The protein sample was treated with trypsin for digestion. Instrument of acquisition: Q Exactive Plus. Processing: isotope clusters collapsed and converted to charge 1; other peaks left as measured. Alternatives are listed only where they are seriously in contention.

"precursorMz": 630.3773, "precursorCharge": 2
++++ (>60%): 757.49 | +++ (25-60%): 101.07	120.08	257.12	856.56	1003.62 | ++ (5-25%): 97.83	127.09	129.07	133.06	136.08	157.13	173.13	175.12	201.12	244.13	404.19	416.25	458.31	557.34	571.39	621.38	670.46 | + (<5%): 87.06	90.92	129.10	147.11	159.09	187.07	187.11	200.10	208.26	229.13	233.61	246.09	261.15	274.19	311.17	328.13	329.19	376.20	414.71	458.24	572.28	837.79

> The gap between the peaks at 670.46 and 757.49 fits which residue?
With a residue mass of 87.03, serine (S) matches the gap of 87.03.

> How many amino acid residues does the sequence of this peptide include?
Number of residues: 12.

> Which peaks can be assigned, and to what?
175.12 y1 +R, 274.19 y2 +V, 458.31 y4 +AL, 571.39 y5 +L, 670.46 y6 +V, 757.49 y7 +S, 856.56 y8 +V, 1003.62 y9 +F, 129.07 b2 +GA, 257.12 b3 +Q, 404.19 b4 +F, 557.34 y10-H2O^2, 572.28 b6-H2O, 101.07 a2, 229.13 a3, 376.20 a4, 187.11 int. VS, 200.10 int. AQ, 120.08 F immonium

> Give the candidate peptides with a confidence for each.
- GAQFVSVLALVR, 0.99

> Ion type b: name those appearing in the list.
b2, b3 and b4.